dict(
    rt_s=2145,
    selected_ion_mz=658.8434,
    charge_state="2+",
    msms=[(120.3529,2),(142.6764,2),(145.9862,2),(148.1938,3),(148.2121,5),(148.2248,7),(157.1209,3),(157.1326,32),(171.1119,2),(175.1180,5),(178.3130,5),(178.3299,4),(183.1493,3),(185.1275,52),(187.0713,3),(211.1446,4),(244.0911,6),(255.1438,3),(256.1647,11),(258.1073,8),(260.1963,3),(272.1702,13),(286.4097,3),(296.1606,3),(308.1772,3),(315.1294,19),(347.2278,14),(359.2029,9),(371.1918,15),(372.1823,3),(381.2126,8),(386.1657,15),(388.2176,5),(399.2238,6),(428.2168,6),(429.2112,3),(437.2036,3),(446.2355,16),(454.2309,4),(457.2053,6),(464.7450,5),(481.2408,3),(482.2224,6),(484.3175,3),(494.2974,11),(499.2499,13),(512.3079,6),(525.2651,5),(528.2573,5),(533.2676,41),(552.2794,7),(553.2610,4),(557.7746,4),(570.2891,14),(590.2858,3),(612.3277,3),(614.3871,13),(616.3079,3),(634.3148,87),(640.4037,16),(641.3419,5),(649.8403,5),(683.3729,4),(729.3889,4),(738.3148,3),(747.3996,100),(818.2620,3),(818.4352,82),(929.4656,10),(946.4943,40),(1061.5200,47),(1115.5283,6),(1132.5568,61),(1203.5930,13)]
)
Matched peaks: 175.1180: y1 +R, 272.1702: y2 +P, 359.2029: y3 +S, 446.2355: y4 +S, 533.2676: y5 +S, 634.3148: y6 +T, 747.3996: y7 +L, 818.4352: y8 +A, 946.4943: y9 +Q, 1061.5200: y10 +D, 1132.5568: y11 +A, 1203.5930: y12 +A, 185.1275: b2 +LA, 256.1647: b3 +A, 371.1918: b4 +D, 499.2499: b5 +Q, 570.2891: b6 +A, 683.3729: b7 +L, 255.1438: y2-NH3, 429.2112: y4-NH3, 616.3079: y6-H2O, 729.3889: y7-H2O, 929.4656: y9-NH3, 464.7450: y9-H2O(2+), 1115.5283: y11-NH3, 557.7746: y11-H2O(2+), 481.2408: b5-H2O, 482.2224: b5-NH3, 552.2794: b6-H2O, 553.2610: b6-NH3, 157.1326: a2, 649.8403: prec-H2O(2+), 187.0713: internal-AD, 244.0911: internal-DQ, 258.1073: internal-AAD, 315.1294: internal-ADQ, 386.1657: internal-AADQ
Best candidate: LAADQALTSSSPR
Match probability: 99%
Close rivals: none in contention
Modified residues: none | Calculated monoisotopic mass: 1315.6732 Da | Mass error: -0.7 ppm | Intensity explained: 81% | Cleavages seen: 12 of 12 | Observed mass: 1315.672 Da | Residues whose order the peaks leave open: none

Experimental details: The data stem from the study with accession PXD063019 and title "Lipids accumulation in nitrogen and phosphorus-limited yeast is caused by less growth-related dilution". Species in the dataset: Yarrowia lipolytica and Rhodotorula toruloides. The sample: strain: IFO0880; material: cells; method: label-free data-dependent acquisition, Orbitrap Fusion Lumos. The protease here was trypsin. MS/MS fragmentation: HCD.